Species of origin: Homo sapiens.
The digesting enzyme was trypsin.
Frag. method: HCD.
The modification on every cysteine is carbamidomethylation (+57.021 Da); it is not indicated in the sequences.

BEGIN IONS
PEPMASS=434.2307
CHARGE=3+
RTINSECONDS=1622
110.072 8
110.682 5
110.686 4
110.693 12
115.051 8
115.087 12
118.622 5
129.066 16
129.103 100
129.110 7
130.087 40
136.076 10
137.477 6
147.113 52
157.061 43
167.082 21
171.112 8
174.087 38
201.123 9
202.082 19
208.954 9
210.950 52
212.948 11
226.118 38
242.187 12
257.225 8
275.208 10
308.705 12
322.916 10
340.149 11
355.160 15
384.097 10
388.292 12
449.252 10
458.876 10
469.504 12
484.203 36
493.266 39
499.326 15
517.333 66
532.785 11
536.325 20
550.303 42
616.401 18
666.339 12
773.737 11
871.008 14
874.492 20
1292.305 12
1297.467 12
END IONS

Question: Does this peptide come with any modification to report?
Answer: None to report.

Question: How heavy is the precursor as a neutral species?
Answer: 1299.670 Da, found by subtracting 1.00728 from the m/z and multiplying the difference by 3.

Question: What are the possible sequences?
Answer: NSPQEEVELKK (prob. 0.99)

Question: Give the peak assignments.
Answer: 147.113 = y1, 275.208 = y2, 388.292 = y3, 517.333 = y4, 616.401 = y5, 308.705 = y5++, 874.492 = y7, 550.303 = y9++, 202.082 = b2, 129.103 = y1-H2O, 130.087 = y1-NH3, 499.326 = y4-H2O, 493.266 = y8-NH3++, 174.087 = a2, 355.160 = int(PQE), 484.203 = int(PQEE)

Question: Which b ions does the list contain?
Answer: b2.

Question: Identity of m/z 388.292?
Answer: m/z 388.292 is labelled y3, which refers to the last 3 residues (LKK), charge 1+.

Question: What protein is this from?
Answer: BAG family molecular chaperone regulator 1 (BAG1, Q99933), residues 222 to 232.